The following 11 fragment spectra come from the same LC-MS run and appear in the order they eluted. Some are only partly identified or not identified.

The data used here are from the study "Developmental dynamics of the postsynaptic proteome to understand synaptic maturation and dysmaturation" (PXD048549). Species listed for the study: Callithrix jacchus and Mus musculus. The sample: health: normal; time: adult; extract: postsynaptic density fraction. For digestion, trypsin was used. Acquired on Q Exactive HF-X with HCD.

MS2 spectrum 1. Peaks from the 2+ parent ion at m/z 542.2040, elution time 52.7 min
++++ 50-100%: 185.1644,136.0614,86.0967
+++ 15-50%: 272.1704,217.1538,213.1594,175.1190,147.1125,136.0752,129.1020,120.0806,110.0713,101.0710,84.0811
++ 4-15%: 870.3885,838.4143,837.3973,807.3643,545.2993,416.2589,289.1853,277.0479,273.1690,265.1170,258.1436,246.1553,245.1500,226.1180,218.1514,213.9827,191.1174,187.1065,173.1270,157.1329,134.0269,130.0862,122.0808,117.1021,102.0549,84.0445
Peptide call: C[Carboxymethyl]DTC[Carboxymethyl]EAVAR 75%
Ion assignments: y1 at 175.1190; y2 at 246.1553; y4 at 416.2589; y5 at 545.2993; y7 at 807.3643; b2 at 277.0479; a1 at 134.0269; immonium E-H2O at 84.0445; immonium E at 102.0549

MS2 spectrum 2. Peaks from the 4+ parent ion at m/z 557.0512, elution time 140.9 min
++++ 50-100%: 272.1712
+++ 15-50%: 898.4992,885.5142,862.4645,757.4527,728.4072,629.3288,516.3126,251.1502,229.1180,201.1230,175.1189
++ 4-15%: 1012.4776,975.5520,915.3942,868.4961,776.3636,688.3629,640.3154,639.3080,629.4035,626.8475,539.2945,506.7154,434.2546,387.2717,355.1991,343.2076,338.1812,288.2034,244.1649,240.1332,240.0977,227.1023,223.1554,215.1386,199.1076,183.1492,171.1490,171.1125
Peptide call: QSDKVSEVVPEKPITTQNPK with an M+1 precursor 60%
Ion assignments: y2 at 244.1649; y6 at 688.3629; y8 at 898.4992; y11²⁺ at 626.8475

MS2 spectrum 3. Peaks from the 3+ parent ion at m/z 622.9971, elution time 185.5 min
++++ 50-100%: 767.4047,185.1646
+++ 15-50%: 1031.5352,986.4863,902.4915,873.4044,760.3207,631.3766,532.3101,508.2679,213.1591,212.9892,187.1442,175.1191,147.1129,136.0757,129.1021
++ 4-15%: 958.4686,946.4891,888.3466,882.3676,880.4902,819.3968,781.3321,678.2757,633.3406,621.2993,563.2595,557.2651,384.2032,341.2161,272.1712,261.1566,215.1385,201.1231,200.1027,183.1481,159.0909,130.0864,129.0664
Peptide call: RDDSTGQLLLPLSDAHK with an M+1 precursor 90%
Modified residues: none
Calculated monoisotopic mass: 1864.9643 Da
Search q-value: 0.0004
Order not shown by the fragments: R1-Q7, P11-L12, S13-H16
Ion assignments: y1 at 147.1129; y5 at 557.2651; y7 at 767.4047; y7²⁺ at 384.2032; y8 at 880.4902; b7 at 760.3207; b8 at 873.4044; b9 at 986.4863; y1-H2O at 129.1021; y1-NH3 at 130.0864; internal PLSDAH at 621.2993

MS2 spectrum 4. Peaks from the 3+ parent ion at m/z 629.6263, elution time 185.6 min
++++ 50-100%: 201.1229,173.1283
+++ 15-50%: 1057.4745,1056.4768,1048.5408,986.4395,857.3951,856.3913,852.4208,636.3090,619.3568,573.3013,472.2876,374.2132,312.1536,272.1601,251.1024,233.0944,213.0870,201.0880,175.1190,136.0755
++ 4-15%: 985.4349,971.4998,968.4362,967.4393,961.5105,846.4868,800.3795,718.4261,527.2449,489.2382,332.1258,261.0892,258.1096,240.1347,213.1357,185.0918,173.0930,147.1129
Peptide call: VC[Carboxymethyl]AYPDVIDPSAHDTPK with an M+1 precursor 70%
Ion assignments: y1 at 147.1129; y8 at 852.4208; y9 at 967.4393; b2 at 261.0892; b3 at 332.1258; a2 at 233.0944; immonium Y at 136.0755; y9 M+1 at 968.4362

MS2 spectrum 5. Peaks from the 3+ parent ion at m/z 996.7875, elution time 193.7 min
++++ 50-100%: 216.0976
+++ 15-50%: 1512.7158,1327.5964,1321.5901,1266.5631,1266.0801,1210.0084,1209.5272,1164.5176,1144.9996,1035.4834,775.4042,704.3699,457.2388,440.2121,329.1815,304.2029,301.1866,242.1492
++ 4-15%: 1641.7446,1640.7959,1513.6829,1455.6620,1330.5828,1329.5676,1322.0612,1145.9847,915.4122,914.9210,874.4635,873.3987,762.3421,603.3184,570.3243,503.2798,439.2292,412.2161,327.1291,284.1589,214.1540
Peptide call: SGALQIESSEETDQGKYEC[Carboxymethyl]VATNSAGVR with an M+1 precursor 70%; SGALQIESSEETDQ[Deamidated]GKYEC[Carboxymethyl]VATNSAGVR 30%
Ion assignments (top candidate): y6 at 603.3184; y7 at 704.3699; y8 at 775.4042; y9 at 874.4635; y10 at 1035.4834; y11 at 1164.5176; y12 at 1327.5964; y13 at 1455.6620; y14 at 1512.7158; y15 at 1640.7959; y21²⁺ at 1144.9996; y22²⁺ at 1209.5272; y23²⁺ at 1266.0801; b3 at 216.0976; b4 at 329.1815; b5 at 457.2388; b6 at 570.3243; y24-NH3²⁺ at 1321.5901; b5-H2O at 439.2292; b5-NH3 at 440.2121; b13-H2O at 1329.5676; b13-NH3 at 1330.5828; a4 at 301.1866; internal LQ-CO at 214.1540; internal LQ at 242.1492

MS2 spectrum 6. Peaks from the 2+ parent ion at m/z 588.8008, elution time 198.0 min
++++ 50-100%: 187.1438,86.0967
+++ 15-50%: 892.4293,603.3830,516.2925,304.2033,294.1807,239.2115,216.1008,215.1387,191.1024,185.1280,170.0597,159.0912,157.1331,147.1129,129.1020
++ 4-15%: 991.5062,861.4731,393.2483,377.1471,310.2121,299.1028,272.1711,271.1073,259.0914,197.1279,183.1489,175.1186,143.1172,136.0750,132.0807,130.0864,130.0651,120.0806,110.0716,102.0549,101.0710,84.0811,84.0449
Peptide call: WEEEPIVFK 90%
Modified residues: none
Calculated monoisotopic mass: 1175.5863 Da
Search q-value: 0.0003
Order not shown by the fragments: W1-E2, P5-I6
Ion assignments: y1 at 147.1129; y2 at 294.1807; y3 at 393.2483; y5 at 603.3830; y7 at 861.4731; y1-H2O at 129.1020; y1-NH3 at 130.0864; internal PIV at 310.2121; immonium E-H2O at 84.0449; immonium K-NH3 at 84.0811; immonium L/I at 86.0967; immonium E at 102.0549; immonium F at 120.0806; immonium W at 159.0912

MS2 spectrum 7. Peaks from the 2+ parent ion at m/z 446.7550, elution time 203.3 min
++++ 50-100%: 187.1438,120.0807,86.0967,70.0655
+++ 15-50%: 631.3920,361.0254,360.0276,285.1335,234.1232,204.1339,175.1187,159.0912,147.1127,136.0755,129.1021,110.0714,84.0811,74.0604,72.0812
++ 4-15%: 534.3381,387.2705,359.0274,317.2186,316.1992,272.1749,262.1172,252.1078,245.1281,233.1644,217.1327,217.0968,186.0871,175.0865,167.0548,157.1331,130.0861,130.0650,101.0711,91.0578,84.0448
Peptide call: NFPFLVR 60%
Ion assignments: y1 at 175.1187; y3 at 387.2705; y4 at 534.3381; y5 at 631.3920; y5²⁺ at 316.1992; b2 at 262.1172; a2 at 234.1232; internal FP-CO at 217.1327; internal FP at 245.1281; immonium P at 70.0655; immonium V at 72.0812; immonium L/I at 86.0967; immonium F at 120.0807

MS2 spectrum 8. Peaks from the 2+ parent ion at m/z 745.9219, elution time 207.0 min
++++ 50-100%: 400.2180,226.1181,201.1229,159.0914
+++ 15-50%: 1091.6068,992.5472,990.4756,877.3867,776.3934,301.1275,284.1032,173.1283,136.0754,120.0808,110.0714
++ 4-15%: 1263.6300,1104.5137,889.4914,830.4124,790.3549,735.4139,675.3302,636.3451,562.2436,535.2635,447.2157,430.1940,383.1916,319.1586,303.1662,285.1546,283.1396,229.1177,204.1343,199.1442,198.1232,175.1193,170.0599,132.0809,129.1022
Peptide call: HSVLGAAVSIGVPQGV 90%
Modified residues: none
Calculated monoisotopic mass: 1489.8253 Da
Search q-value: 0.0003
Order not shown by the fragments: H1-A7, S9-G11, Q14-V16
Ion assignments: y3 at 303.1662; y4 at 400.2180; b7 at 636.3451; b8 at 735.4139; b11 at 992.5472; y3-H2O at 285.1546; y4-NH3 at 383.1916; internal PQG at 283.1396; immonium H at 110.0714

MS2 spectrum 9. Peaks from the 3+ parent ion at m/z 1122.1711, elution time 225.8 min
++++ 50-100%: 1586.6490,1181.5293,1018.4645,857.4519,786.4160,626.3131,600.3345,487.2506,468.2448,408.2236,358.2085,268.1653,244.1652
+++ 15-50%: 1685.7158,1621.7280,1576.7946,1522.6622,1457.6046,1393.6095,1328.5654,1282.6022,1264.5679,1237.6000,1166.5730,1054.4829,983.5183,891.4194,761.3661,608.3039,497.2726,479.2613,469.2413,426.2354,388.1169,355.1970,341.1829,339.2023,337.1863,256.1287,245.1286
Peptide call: SAPVAAEPFLSGTSSNYVEEM[Oxidation]YC[Carboxymethyl]AWLENPK 99%
Modified residues: oxidation on M21 and carboxymethylation on C23
Calculated monoisotopic mass: 3363.4952 Da
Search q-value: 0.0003
Order not shown by the fragments: S1-P3, P8-L10, S11-Y17, P29-K30
Ion assignments: y2 at 244.1652; y3 at 358.2085; y4 at 487.2506; y5 at 600.3345; y6 at 786.4160; y7 at 857.4519; y8 at 1018.4645; y9 at 1181.5293; y10 at 1328.5654; y11 at 1457.6046; y12 at 1586.6490; y13 at 1685.7158; b3 at 256.1287; b4 at 355.1970; b5 at 426.2354; b6 at 497.2726; b7 at 626.3131; b10 at 983.5183; y3-NH3 at 341.1829; y4-H2O at 469.2413; y10-CH4SO at 1264.5679; y11-CH4SO at 1393.6095; y13-CH4SO at 1621.7280; b4-H2O at 337.1863; b5-H2O at 408.2236; b6-H2O at 479.2613; b7-H2O at 608.3039; internal PF at 245.1286; internal APV at 268.1653; internal APVA at 339.2023; internal PVAAE at 468.2448

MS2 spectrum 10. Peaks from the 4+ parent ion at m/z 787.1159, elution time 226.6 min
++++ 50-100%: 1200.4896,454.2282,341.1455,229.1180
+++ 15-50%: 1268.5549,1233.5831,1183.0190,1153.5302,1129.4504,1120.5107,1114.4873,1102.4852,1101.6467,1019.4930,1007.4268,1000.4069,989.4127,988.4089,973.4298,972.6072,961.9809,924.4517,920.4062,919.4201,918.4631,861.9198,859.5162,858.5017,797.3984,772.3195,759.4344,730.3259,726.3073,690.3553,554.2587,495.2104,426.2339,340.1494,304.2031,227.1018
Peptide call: DIPENIVHGSGSQLFDHVAEC[Carboxymethyl]LGDFMEK 90%
Modified residues: carboxymethylation on C21
Calculated monoisotopic mass: 3144.4169 Da
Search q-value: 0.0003
Order not shown by the fragments: D1-I2, P3-V7, G9-V18, C21-L22, G23-D24, F25-K28
Ion assignments: y4 at 554.2587; y6 at 726.3073; y8 at 1000.4069; y9 at 1129.4504; y10 at 1200.4896; y20²⁺ at 1114.4873; y21²⁺ at 1183.0190; b2 at 229.1180; b8 at 918.4631; internal PEN at 341.1455; internal IPEN at 454.2282; internal PENIVH at 690.3553

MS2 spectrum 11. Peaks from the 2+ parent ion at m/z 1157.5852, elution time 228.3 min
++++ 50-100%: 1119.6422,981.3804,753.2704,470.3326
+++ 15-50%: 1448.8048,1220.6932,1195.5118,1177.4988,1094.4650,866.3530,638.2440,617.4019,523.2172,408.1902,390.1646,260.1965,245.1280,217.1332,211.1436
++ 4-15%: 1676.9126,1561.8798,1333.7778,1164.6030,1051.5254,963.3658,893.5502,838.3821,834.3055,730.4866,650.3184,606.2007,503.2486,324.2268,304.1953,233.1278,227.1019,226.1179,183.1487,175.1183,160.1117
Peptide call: unidentified